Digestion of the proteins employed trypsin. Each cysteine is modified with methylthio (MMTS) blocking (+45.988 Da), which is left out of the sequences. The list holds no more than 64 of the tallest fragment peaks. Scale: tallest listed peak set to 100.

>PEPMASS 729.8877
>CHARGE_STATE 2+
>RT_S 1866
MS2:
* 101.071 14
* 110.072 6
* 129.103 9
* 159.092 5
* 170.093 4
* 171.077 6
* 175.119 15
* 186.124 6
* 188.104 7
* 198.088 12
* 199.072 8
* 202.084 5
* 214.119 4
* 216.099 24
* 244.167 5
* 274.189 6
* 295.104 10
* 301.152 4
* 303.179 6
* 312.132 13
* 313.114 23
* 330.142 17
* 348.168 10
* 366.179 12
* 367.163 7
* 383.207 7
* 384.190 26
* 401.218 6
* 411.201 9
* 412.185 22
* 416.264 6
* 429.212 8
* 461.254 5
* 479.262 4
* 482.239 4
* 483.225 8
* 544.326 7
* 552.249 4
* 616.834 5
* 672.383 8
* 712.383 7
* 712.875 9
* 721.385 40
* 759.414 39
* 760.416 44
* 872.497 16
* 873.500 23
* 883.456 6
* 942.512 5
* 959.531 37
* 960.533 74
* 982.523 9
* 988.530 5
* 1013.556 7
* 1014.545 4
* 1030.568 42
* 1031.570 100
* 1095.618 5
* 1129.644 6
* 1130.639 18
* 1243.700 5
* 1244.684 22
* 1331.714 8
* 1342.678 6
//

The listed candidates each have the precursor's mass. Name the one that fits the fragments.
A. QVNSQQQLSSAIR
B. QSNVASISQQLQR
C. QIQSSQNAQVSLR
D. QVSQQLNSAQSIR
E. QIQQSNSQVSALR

QSNVASISQQLQR, listed as B.

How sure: 0.99
Peak identities: a_1 = 101.071 | y_1 = 175.119 | internal NV-CO = 186.124 | a_2 = 188.104 | b_2-H2O = 198.088 | b_2-NH3 = 199.072 | internal SN = 202.084 | internal NV = 214.119 | b_2 = 216.099 | internal SNV = 301.152 | y_2 = 303.179 | b_3-H2O = 312.132 | b_3-NH3 = 313.114 | b_3 = 330.142 | a_4 = 401.218 | b_4-H2O = 411.201 | b_4-NH3 = 412.185 | y_3 = 416.264 | b_4 = 429.212 | b_5-H2O = 482.239 | b_5-NH3 = 483.225 | y_4 = 544.326 | y_5 = 672.383 | y_6 = 759.414 | y_7 = 872.497 | y_8-NH3 = 942.512 | y_8 = 959.531 | y_9 = 1030.568 | y_10 = 1129.644